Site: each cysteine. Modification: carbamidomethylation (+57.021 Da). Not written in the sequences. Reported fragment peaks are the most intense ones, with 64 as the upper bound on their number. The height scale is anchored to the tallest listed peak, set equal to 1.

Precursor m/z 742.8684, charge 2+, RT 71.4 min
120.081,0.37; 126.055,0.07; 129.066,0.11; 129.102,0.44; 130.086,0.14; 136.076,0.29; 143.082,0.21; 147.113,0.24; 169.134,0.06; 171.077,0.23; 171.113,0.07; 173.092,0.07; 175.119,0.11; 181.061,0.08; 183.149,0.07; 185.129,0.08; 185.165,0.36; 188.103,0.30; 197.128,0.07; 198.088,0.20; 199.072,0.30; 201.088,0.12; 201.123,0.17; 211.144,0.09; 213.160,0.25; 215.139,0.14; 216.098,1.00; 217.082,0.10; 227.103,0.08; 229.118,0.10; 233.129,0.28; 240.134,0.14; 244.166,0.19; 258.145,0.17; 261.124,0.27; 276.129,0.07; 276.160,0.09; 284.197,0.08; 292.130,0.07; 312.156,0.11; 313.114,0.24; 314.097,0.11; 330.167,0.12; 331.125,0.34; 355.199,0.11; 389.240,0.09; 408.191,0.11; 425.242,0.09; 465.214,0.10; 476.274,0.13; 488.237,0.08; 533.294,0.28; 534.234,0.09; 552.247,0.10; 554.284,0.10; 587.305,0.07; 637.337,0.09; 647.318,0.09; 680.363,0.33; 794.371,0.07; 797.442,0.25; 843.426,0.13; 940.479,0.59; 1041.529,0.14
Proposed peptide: NTDLTPYFGSLEK (confidence 0.99)
PTMs: none | Chemical formula: C67H101N15O23 | Calculated mass: 1483.7195 Da | Precursor mass error: +1.9 ppm | Share of listed intensity explained: 67% | Bonds covered: 10 of 12 | Taxon: Treponema denticola | Observed mass: 1483.722 Da | Residues whose order the peaks leave open: N1-T2, L11-E12
Fragment assignments:
ion	m/z
Imm-F	120.081
y1-H2O	129.102
y1-NH3	130.086
Imm-Y	136.076
y1	147.113
a2	188.103
internal LT-H2O	197.128
b2-H2O	198.088
b2-NH3	199.072
internal SL	201.123
internal LT	215.139
b2	216.098
internal TD	217.082
internal DL	229.118
internal PY-CO	233.129
y2-H2O	258.145
internal PY	261.124
internal FGS	292.130
internal TDL-H2O	312.156
b3-H2O	313.114
b3-NH3	314.097
internal TDL	330.167
b3	331.125
y3	389.240
internal PYF	408.191
internal PYFG	465.214
y4	476.274
y5	533.294
internal PYFGS	552.247
y6	680.363
y7	843.426
y8	940.479
y9	1041.529

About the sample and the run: Material from Treponema denticola ATCC 35405 was analysed. Conditions of this sample: strain: ATCC 35405. Proteins were digested with trypsin. Acquisition: HCD on Q Exactive.